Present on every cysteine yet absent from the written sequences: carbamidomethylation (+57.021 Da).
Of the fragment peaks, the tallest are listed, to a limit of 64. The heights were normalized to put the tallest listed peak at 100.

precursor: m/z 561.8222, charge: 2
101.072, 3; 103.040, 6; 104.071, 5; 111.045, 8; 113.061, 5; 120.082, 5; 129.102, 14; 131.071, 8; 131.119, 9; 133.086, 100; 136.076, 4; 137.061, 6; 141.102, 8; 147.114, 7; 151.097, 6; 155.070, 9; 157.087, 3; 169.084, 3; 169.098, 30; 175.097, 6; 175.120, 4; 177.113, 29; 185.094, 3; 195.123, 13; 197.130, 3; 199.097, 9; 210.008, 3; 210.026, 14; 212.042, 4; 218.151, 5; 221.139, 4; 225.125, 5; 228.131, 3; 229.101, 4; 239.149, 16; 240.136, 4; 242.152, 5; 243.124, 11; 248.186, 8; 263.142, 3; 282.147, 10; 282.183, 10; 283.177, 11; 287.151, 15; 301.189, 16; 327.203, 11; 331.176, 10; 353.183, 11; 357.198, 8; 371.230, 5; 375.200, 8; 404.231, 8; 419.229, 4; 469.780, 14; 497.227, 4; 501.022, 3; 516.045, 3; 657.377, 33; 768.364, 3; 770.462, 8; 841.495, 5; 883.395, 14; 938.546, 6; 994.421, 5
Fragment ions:
y6	657.377
y3	301.189
y1-H2O	129.102
y9^2+	469.780
y3-H2O	283.177
b4	353.183
b3	282.147
y7	770.462
y1	147.114
y9	938.546
y8	841.495
b2	185.094
Matches:
- (+42.01)-AAPALPMKPGK	99%
Mods: acetylation on the N-terminus | Precursor error: +2.8 ppm | Source protein: Small ribosomal subunit protein uS10 domain-containing protein (AXG93_4009s1220, A0A176W3L7) | Protein positions: 2-12 | Order taken from the database: A1-A2, P6-K8, P9-G10

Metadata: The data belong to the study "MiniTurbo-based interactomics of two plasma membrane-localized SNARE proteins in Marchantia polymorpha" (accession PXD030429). Origin (species): Marchantia polymorpha. Streptavidin or Myc-Trap pulldown, on-bead trypsin digestion, stage-tip desalting; nanoLC C18 (EASY-nLC) coupled to Q Exactive (Plus), DDA Top10/Top15 HCD. Enzyme: trypsin. Instrument and fragmentation method: Q Exactive, HCD.